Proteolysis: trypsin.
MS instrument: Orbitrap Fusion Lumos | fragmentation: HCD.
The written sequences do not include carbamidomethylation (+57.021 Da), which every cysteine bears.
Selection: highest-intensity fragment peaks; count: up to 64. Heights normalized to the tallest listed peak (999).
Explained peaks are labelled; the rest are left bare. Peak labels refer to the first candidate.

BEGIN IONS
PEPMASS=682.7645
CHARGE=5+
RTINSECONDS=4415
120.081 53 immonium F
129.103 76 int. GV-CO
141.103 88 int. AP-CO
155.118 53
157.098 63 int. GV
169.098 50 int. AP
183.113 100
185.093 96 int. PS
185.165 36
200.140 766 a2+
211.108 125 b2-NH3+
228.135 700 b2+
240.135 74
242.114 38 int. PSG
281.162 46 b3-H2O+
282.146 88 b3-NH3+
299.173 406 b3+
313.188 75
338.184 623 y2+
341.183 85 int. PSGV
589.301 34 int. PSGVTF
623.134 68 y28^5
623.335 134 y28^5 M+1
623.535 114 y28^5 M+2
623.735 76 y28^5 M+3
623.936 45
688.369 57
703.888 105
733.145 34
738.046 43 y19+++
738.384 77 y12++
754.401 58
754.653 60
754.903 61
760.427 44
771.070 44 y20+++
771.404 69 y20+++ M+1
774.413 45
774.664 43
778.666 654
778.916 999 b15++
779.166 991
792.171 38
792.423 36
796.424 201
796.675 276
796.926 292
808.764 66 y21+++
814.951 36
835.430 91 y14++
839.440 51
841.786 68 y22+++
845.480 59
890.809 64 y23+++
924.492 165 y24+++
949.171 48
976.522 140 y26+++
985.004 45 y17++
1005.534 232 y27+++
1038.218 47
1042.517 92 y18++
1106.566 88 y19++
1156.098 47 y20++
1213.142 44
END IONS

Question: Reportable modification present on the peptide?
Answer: No reportable modification.

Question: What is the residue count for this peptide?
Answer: 31 residues.

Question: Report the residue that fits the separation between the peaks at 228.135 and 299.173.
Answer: The residue matching the gap of 71.038 is alanine (A), residue mass 71.037.

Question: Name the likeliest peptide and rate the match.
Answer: NLAPSGVTFVIVKDDALGHVDRPIPTMLDYR
P(correct): 0.99